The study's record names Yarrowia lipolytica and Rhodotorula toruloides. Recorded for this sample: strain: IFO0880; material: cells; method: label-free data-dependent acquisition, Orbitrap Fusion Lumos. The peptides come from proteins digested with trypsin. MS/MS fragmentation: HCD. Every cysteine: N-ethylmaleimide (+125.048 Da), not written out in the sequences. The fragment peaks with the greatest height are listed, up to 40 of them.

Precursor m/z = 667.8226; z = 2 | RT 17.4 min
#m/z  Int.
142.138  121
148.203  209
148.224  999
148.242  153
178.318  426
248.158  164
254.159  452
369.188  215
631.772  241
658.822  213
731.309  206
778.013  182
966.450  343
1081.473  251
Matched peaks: 248.16 is y2 +TK, 966.45 is y10, 1081.47 is y11 +D, 254.16 is b2 +RP, 369.19 is b3 +D, 731.31 is b7
Match: RPDGSSMPSTATK
Est. probability: 90%
Modifications: none
Formula: C53H91N17O21S
Calculated mass: 1333.6296 Da
Precursor error: +0.8 ppm
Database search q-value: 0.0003
Neutral mass: 1333.631 Da
Order not shown by the fragments: R1-P2, G4-M7, P8-A11, T12-K13